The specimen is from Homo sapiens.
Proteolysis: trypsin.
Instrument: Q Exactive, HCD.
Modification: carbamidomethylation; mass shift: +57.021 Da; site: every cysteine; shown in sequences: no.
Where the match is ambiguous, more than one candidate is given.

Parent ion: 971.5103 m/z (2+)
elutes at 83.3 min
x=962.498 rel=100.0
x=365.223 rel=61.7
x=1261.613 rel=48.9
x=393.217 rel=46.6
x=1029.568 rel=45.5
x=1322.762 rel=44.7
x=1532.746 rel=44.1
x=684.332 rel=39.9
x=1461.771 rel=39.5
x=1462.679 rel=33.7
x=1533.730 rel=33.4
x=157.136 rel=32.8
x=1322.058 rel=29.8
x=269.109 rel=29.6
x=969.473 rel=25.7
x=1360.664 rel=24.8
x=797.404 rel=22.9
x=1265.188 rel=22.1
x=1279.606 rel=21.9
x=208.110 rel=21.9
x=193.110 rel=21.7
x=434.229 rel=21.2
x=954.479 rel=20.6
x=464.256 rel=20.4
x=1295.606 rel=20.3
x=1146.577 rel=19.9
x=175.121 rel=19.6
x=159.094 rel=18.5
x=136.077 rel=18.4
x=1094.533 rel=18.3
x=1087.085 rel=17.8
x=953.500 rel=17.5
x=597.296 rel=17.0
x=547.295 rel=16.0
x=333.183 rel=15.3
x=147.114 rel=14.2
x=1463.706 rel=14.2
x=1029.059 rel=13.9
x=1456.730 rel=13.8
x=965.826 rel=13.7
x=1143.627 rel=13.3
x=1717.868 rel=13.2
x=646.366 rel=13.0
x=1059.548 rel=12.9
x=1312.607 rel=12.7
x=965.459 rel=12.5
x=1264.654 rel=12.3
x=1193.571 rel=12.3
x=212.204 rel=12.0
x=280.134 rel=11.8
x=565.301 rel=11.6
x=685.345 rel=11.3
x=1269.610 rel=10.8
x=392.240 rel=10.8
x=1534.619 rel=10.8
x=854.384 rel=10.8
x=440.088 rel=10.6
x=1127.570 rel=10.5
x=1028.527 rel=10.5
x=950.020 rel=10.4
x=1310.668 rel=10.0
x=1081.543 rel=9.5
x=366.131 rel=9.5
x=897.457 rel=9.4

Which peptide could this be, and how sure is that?
QPAIATVDSYVISYTGEK 99%

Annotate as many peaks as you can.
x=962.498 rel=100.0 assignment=parent-H2O++
x=365.223 rel=61.7 assignment=?
x=1261.613 rel=48.9 assignment=y(11)
x=393.217 rel=46.6 assignment=b(4)-NH3
x=1029.568 rel=45.5 assignment=?
x=1322.762 rel=44.7 assignment=?
x=1532.746 rel=44.1 assignment=y(14)
x=684.332 rel=39.9 assignment=y(6)
x=1461.771 rel=39.5 assignment=?
x=1462.679 rel=33.7 assignment=?
x=1533.730 rel=33.4 assignment=?
x=157.136 rel=32.8 assignment=?
x=1322.058 rel=29.8 assignment=?
x=269.109 rel=29.6 assignment=?
x=969.473 rel=25.7 assignment=?
x=1360.664 rel=24.8 assignment=y(12)
x=797.404 rel=22.9 assignment=y(7)
x=1265.188 rel=22.1 assignment=?
x=1279.606 rel=21.9 assignment=?
x=208.110 rel=21.9 assignment=b(2)-H2O
x=193.110 rel=21.7 assignment=?
x=434.229 rel=21.2 assignment=y(4)
x=954.479 rel=20.6 assignment=?
x=464.256 rel=20.4 assignment=b(5)-NH3
x=1295.606 rel=20.3 assignment=?
x=1146.577 rel=19.9 assignment=y(10)
x=175.121 rel=19.6 assignment=?
x=159.094 rel=18.5 assignment=?
x=136.077 rel=18.4 assignment=Y immonium
x=1094.533 rel=18.3 assignment=?
x=1087.085 rel=17.8 assignment=?
x=953.500 rel=17.5 assignment=?
x=597.296 rel=17.0 assignment=y(5)
x=547.295 rel=16.0 assignment=?
x=333.183 rel=15.3 assignment=y(3)
x=147.114 rel=14.2 assignment=y(1)
x=1463.706 rel=14.2 assignment=?
x=1029.059 rel=13.9 assignment=?
x=1456.730 rel=13.8 assignment=?
x=965.826 rel=13.7 assignment=?
x=1143.627 rel=13.3 assignment=?
x=1717.868 rel=13.2 assignment=?
x=646.366 rel=13.0 assignment=?
x=1059.548 rel=12.9 assignment=y(9)
x=1312.607 rel=12.7 assignment=?
x=965.459 rel=12.5 assignment=?
x=1264.654 rel=12.3 assignment=?
x=1193.571 rel=12.3 assignment=?
x=212.204 rel=12.0 assignment=?
x=280.134 rel=11.8 assignment=b(3)-NH3
x=565.301 rel=11.6 assignment=b(6)-NH3
x=685.345 rel=11.3 assignment=?
x=1269.610 rel=10.8 assignment=?
x=392.240 rel=10.8 assignment=b(4)-H2O
x=1534.619 rel=10.8 assignment=?
x=854.384 rel=10.8 assignment=?
x=440.088 rel=10.6 assignment=?
x=1127.570 rel=10.5 assignment=b(11)-H2O
x=1028.527 rel=10.5 assignment=b(10)-H2O
x=950.020 rel=10.4 assignment=?
x=1310.668 rel=10.0 assignment=?
x=1081.543 rel=9.5 assignment=?
x=366.131 rel=9.5 assignment=int DSY
x=897.457 rel=9.4 assignment=?

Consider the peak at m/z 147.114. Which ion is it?
The signal at m/z 147.114 corresponds to y(1), namely the last residue (K), charge 1+.